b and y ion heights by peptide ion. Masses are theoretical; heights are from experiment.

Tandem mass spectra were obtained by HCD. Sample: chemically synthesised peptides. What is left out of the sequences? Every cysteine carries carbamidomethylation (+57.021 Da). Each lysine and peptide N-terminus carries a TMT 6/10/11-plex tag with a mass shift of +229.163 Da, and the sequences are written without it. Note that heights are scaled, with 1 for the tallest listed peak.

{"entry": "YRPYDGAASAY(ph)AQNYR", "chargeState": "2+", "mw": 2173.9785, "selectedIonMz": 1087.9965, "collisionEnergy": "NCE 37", "productMz": [175.119, 338.182, 393.234, 452.225, 549.335, 580.284, 605.806, 641.325, 651.321, 762.840, 798.358, 809.451, 862.388, 919.409, 924.478, 965.388, 981.499, 1000.941, 1052.420, 1251.515, 1281.642, 1626.658], "y": [0.32, 0.18, 0.15, 0.10, 0.32, 0.04, 0.04, 0.07, 0.04, 0.11, 0.07, 0.07, 0.05, 0.03, 1.00, 0.03, 0.05, 0.04, 0.07, 0.47, 0.04, 0.07], "label": ["y1+", "y2+", "b1+", "y3+", "b2+", "y4+", "b9++", "b10++", "y5+", "b11++", "b12++", "b4+", "b13++", "b14++", "b5+", "y7+", "b6+", "b15++", "y8+", "y11+", "b10+", "y14+"]}

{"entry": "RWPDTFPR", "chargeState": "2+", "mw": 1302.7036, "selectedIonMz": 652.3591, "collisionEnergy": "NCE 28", "productMz": [175.119, 272.172, 386.271, 392.719, 419.240, 443.243, 516.777, 520.288, 565.303, 572.351, 669.403, 732.367, 784.430, 885.478, 918.447, 1032.546], "y": [0.16, 0.16, 0.27, 0.21, 0.04, 0.05, 0.05, 1.00, 0.06, 0.03, 0.02, 0.12, 0.64, 0.03, 0.22, 0.07], "label": ["y1+", "y2+", "b1+", "b4++", "y3+", "b5++", "b6++", "y4+", "b7++", "b2+", "b3+", "y6+", "b4+", "b5+", "y7+", "b6+"]}

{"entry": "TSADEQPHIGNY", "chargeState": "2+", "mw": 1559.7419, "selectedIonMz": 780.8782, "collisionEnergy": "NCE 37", "productMz": [296.124, 331.218, 353.146, 418.250, 466.230, 489.287, 548.267, 603.289, 604.314, 604.809, 633.320, 690.341, 700.341, 733.357, 861.415, 958.468, 1095.527], "y": [0.02, 0.06, 0.01, 0.06, 0.01, 0.16, 0.19, 0.04, 0.70, 0.02, 0.02, 0.01, 0.06, 0.49, 1.00, 0.02, 0.02], "label": ["y2+", "b1+", "y3+", "b2+", "y4+", "b3+", "b8++", "y5+", "b4+", "b9++", "b10++", "b11++", "y6+", "b5+", "b6+", "b7+", "b8+"]}

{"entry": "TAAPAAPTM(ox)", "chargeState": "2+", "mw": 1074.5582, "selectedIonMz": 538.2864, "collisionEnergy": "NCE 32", "productMz": [166.053, 267.101, 331.218, 364.154, 402.255, 435.191, 473.292, 570.345, 641.382, 712.419, 809.472, 910.520], "y": [0.22, 0.17, 0.03, 0.50, 0.08, 0.05, 0.41, 0.04, 0.60, 1.00, 0.01, 0.05], "label": ["y1+", "y2+", "b1+", "y3+", "b2+", "y4+", "b3+", "b4+", "b5+", "b6+", "b7+", "b8+"]}